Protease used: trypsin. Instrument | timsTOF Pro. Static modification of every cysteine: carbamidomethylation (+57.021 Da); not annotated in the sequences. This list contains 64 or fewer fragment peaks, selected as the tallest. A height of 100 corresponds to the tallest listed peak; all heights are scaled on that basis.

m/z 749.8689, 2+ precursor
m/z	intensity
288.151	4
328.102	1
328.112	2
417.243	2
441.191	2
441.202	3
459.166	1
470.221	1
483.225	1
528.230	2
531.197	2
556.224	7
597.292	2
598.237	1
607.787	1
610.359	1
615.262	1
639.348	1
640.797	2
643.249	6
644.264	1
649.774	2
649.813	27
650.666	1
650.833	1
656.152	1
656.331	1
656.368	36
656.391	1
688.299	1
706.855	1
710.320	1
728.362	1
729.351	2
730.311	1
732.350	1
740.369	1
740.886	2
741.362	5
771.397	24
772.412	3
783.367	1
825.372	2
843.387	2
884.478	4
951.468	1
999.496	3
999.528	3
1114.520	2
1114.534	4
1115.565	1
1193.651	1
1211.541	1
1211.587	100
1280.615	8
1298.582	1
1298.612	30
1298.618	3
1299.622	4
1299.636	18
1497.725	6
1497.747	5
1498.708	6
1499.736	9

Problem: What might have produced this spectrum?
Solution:
1) SLSPDDLDPAAIER (0.99)

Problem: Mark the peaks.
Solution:
b3	288.151
int. PDD	328.112
y3	417.243
int. PDDLD	556.224
y11-H2O 2+	597.292
b6	615.262
y6-NH3	639.348
y12-H2O 2+	640.797
y12 2+	649.813
y6	656.368
precursor-NH3 2+	741.362
y7	771.397
b8-H2O	825.372
y8	884.478
y9	999.496
y10	1114.534
y11	1211.587
y12-H2O	1280.615
y12	1298.618
y12 isotope	1299.622

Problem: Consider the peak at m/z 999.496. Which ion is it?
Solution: m/z 999.496 is due to y9, that is, the last 9 residues (DLDPAAIER), charge 1+.

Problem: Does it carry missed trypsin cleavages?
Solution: There are none.